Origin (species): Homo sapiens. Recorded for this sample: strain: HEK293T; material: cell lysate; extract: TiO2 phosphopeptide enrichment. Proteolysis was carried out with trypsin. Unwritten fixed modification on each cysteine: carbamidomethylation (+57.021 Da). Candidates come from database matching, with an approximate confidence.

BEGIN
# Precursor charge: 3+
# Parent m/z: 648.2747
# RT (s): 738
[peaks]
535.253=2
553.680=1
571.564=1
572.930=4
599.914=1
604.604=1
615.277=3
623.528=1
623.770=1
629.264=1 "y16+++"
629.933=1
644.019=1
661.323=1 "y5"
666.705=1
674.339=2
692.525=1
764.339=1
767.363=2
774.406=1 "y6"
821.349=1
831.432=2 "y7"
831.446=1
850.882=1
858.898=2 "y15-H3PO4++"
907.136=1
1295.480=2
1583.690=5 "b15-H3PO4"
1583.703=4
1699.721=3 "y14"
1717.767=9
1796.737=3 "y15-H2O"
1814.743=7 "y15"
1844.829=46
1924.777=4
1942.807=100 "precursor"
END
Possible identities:
* GADS[Phospho]GEEKEEGINREDK (prob. 90%)
PTMs: phosphorylation on S4
Chemical formula: C73H120N23O37P
Precursor mass error: +3.6 ppm
Matched intensity: 57%
Cleavages seen: 6 of 16
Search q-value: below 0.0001
Protein's organism: Homo sapiens
Precursor neutral mass: 1941.802 Da
Stretches of unproven order: S4-E10, N13-K17